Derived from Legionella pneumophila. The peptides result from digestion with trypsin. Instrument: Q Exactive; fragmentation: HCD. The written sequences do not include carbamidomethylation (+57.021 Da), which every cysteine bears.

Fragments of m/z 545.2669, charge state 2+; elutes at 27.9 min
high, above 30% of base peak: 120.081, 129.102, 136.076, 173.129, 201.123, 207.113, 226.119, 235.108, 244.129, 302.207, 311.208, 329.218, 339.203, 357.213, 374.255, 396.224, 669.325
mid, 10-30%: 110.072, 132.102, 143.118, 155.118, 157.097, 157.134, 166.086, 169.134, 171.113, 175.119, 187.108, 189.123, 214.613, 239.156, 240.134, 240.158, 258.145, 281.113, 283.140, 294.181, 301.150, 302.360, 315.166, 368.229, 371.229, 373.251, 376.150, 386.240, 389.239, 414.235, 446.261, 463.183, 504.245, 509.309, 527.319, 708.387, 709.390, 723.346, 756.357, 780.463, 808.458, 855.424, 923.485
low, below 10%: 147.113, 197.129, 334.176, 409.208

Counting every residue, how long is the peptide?
Length: 9 residues.

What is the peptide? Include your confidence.
AYVSPYDKF - very strong

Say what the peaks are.
imm(F) 120.081, imm(Y) 136.076, y1 166.086, a2 207.113, b2 235.108, y2 294.181, b3 334.176, PYD internal 376.150, y3 409.208, SPYD internal 463.183, PYDK internal 504.245, y5 669.325, y6 756.357, y7 855.424

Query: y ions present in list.
y1, y2, y3, y5, y6 and y7.

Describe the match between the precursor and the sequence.
The m/z calculates to 545.2662, so the error is +1.3 ppm.

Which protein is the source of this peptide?
Uncharacterized protein (JBK99_15460, A0A378K2E0), residues 9 to 17 (other genes whose proteins hold it: 4).

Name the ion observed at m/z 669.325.
Peak m/z 669.325 -> y5: the last 5 residues (PYDKF), charge 1+.